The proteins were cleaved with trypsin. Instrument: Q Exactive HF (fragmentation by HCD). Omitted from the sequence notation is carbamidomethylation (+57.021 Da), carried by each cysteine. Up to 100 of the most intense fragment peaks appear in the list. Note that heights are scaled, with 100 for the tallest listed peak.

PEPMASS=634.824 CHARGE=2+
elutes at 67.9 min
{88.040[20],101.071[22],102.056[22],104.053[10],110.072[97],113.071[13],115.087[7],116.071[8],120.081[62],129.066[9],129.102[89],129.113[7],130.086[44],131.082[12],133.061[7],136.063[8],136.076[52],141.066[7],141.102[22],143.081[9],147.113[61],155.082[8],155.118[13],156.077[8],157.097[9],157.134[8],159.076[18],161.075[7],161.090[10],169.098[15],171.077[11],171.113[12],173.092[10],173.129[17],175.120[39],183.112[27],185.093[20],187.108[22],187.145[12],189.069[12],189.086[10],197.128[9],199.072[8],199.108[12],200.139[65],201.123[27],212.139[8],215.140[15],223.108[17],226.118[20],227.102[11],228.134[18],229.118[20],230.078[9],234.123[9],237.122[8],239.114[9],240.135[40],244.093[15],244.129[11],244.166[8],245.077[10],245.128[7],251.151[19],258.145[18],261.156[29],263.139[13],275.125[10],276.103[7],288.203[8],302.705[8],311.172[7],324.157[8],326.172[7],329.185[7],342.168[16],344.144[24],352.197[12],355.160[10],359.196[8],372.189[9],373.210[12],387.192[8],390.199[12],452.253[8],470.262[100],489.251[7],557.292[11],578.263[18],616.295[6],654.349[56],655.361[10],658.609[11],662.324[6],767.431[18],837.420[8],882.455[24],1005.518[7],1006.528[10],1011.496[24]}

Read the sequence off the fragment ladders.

A precursor at m/z 634.824 with charge 2+ means a neutral mass of 1267.633 Da.

The y-ion series, read from the C-terminus, with a start of 19.018 (water plus a proton):
y1 147.113: +128.095 = K
y3 373.210: +226.097 = a mass that would fit E + P
y4 470.262: +97.052 = P
y5 557.292: +87.030 = S
y6 654.349: +97.057 = P
y7 767.431: +113.082 = L/I
y8 882.455: +115.024 = D
y9 1011.496: +129.041 = E
Spacing between the final y ion and MH+: 257.14 = a mass that would fit E + K, or R + T

b ions: N-terminus first, starting mass one proton (1.007):
b2 159.076: +158.069 = a mass that would fit A + S, or G + T
b3 258.145: +99.069 = V
b4 387.192: +129.047 = E

These singly charged ions give only part of the sequence: [158.069]VEDLPSP[226.097]K. Mass does not tell L from I, so L stands for either.

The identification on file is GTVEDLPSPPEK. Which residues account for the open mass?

158.069 Da is GT, whose residues add up to 158.069.
226.097 Da is PE, whose residues add up to 226.095.
Whole peptide: calculated 1267.630 Da, measured 1267.633.

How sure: 99%
Marked peaks: immonium D = 88.040; immonium E = 102.056; y1-H2O = 129.102; y1-NH3 = 130.086; a2 = 131.082; b2-H2O = 141.066; y1 = 147.113; b2 = 159.076; b3-H2O = 240.135; b3 = 258.145; internal PPE = 324.157; internal DLP = 326.172; internal VED = 344.144; y3 = 373.210; b4 = 387.192; y4-H2O = 452.253; y4 = 470.262; y5 = 557.292; y6 = 654.349; y7 = 767.431; y8 = 882.455; y9 = 1011.496